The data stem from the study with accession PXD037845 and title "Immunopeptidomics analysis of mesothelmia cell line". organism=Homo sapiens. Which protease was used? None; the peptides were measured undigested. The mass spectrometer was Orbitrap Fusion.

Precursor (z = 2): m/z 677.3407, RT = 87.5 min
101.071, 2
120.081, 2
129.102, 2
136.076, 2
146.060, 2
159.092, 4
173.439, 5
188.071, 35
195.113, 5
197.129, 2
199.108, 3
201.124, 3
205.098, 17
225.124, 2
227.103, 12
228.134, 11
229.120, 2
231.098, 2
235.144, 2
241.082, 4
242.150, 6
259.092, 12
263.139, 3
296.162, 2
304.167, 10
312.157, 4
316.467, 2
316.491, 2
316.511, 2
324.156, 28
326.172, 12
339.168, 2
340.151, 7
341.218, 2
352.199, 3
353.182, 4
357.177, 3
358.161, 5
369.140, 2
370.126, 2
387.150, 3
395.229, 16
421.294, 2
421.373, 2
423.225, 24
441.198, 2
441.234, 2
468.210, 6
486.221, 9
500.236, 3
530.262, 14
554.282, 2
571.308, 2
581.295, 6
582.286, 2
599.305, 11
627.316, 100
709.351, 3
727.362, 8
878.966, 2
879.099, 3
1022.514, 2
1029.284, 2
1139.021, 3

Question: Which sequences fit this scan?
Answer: {"EEVQLQPPEVW": 0.99}

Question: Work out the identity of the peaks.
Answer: [(205.098, "y1"), (304.167, "y2"), (530.262, "y4"), (627.316, "y5"), (259.092, "b2"), (358.161, "b3"), (486.221, "b4"), (599.305, "b5"), (727.362, "b6"), (241.082, "b2-18"), (340.151, "b3-18"), (468.210, "b4-18"), (581.295, "b5-18"), (709.351, "b6-18"), (231.098, "a2"), (571.308, "a5"), (195.113, "int(PP)"), (199.108, "int(PE-28)"), (201.124, "int(EV-28)"), (227.103, "int(PE)"), (228.134, "int(VQ)"), (229.120, "int(EV)"), (242.150, "int(QL)"), (324.156, "int(PPE)"), (326.172, "int(PEV)"), (339.168, "int(EVQ-18)"), (341.218, "int(VQL)"), (357.177, "int(EVQ)"), (423.225, "int(PPEV)"), (101.071, "imm. Q"), (159.092, "imm. W")]

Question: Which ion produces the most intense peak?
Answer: m/z 627.316 is assigned as y5, that is, the last 5 residues (PPEVW), charge 1+.

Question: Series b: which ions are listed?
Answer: b2, b3, b4, b5 and b6.

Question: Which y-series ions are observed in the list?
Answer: y1, y2, y4 and y5.